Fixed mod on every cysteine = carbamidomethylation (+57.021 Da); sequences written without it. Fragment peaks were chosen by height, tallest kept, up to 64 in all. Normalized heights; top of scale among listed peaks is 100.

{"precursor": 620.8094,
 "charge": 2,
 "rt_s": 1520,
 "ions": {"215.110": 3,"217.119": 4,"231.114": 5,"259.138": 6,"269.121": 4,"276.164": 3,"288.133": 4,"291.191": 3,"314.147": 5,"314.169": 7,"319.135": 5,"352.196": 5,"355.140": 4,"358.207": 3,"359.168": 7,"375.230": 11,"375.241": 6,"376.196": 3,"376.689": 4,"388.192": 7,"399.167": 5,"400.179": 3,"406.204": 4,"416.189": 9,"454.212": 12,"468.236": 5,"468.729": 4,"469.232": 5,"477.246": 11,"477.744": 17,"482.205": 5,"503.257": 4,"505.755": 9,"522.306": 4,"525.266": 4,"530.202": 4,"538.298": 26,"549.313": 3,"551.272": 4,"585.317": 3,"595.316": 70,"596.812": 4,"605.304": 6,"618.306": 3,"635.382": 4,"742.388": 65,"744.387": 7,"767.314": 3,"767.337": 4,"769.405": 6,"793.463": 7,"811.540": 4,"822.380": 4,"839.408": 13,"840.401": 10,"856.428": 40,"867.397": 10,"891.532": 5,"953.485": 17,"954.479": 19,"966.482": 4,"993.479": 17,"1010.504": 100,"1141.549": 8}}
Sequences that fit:
  VMGPNFGYVTR - secure, 99%
Modifications: none
Monoisotopic mass: 1239.6070 Da
Mass error: -2.2 ppm
Matched intensity: 66%
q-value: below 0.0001
Order taken from the database: T10-R11
Fragment assignments: 231.114 b2 | 259.138 y2-NH3 | 269.121 internal-GPN | 276.164 y2 | 288.133 b3 | 358.207 y3-NH3 | 359.168 internal-PNF | 375.230 y3 | 416.189 internal-GPNF | 468.236 y8-H2O++ | 468.729 y8-NH3++ | 477.246 y8++ | 482.205 b5-NH3 | 505.755 y9++ | 538.298 y4 | 595.316 y5 | 742.388 y6 | 839.408 y7-NH3 | 856.428 y7 | 953.485 y8 | 993.479 y9-NH3 | 1010.504 y9 | 1141.549 y10

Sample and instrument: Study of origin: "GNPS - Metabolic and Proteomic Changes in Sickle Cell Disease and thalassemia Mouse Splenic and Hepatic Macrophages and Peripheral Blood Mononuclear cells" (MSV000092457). Sample organism: Mus musculus. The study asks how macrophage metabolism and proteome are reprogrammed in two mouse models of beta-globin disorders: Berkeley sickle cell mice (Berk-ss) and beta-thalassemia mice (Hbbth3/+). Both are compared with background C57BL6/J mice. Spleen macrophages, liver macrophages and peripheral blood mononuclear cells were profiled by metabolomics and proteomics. Sample conditions: material: spleen macrophages; health: beta-thalassemia; genotype: Hbbth3/+ (heterozygous beta1/beta2 globin deletion). Protease used: trypsin. For these measurements the instrument was timsTOF Pro 2.